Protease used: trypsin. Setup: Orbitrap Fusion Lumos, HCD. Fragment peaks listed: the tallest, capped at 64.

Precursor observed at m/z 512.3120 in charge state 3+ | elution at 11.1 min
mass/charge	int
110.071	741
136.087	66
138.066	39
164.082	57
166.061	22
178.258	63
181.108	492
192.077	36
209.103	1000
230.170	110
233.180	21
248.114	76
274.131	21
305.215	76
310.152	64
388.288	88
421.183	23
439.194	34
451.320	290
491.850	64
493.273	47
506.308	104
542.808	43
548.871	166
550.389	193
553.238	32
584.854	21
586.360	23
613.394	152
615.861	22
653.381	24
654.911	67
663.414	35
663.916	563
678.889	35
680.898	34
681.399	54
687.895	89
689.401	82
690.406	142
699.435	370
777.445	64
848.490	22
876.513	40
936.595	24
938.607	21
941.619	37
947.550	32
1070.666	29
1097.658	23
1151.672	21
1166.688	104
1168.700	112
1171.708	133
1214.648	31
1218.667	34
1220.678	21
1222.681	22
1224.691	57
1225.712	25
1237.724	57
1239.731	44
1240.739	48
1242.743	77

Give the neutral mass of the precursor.
1533.914 Da, found by subtracting 1.00728 from the m/z and multiplying the difference by 3.

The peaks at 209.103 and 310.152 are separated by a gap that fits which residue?
A residue mass of 101.048, that of threonine (T), matches the observed gap of 101.049.

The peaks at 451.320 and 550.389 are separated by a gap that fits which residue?
Gap: 99.069 | Match: valine (V) | Residue mass: 99.068

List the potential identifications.
* HATENK[+304.2071]VK[+304.2071] (prob. 0.99)

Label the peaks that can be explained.
451.320 is y1; 550.389 is y2; 491.850 is y3++; 548.871 is y4++; 613.394 is y5++; 663.916 is y6++; 699.435 is y7++; 209.103 is b2; 310.152 is b3; 439.194 is b4; 553.238 is b5; 493.273 is b6++; 542.808 is b7++; 654.911 is y6-H2O++; 421.183 is b4-H2O; 181.108 is a2; 506.308 is precursor-H2O+++; 777.445 is internal-TENK[+304.2071]; 110.071 is imm. H; 305.215 is whole tag

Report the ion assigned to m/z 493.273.
The identity of the m/z 493.273 peak is b6++: the first 6 residues (HATENK), charge 2+.

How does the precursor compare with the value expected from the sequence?
Calculated m/z 512.3114 implies an error of +1.1 ppm.